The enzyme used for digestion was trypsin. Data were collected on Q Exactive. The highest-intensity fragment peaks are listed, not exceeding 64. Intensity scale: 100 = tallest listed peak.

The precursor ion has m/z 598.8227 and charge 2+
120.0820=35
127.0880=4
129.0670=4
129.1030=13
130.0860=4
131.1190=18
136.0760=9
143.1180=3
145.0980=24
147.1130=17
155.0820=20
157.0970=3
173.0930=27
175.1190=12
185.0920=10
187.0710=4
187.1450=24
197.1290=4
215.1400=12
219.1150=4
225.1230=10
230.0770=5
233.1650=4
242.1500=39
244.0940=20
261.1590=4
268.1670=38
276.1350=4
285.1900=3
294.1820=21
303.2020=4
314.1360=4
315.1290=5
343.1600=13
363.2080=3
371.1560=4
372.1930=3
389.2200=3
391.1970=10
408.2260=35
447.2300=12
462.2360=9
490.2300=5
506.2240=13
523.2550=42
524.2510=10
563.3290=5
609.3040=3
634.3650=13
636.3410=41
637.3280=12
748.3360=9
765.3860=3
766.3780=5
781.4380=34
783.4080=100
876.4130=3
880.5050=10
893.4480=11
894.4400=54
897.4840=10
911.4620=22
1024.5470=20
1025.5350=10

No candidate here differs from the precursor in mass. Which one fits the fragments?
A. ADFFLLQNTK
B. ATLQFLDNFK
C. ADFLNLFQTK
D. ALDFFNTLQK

Answer: B
Matches (b and y ions) = 2 for A, 9 for B, 3 for C and 3 for D.

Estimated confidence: 99%
Explained peaks: 147.1130 -> y1, 294.1820 -> y2, 408.2260 -> y3, 523.2550 -> y4, 636.3410 -> y5, 783.4080 -> y6, 911.4620 -> y7, 1024.5470 -> y8, 173.0930 -> b2, 129.1030 -> y1-H2O, 130.0860 -> y1-NH3, 391.1970 -> y3-NH3, 506.2240 -> y4-NH3, 765.3860 -> y6-H2O, 766.3780 -> y6-NH3, 893.4480 -> y7-H2O, 894.4400 -> y7-NH3, 447.2300 -> y7-H2O 2+, 155.0820 -> b2-H2O, 268.1670 -> b3-H2O, 145.0980 -> a2, 187.1450 -> int(TL-CO), 197.1290 -> int(TL-H2O), 215.1400 -> int(TL), 230.0770 -> int(DN), 233.1650 -> int(FL-CO), 242.1500 -> int(LQ), 261.1590 -> int(FL), 276.1350 -> int(QF), 343.1600 -> int(LDN), 389.2200 -> int(LQF), 490.2300 -> int(FLDN), 120.0820 -> immonium F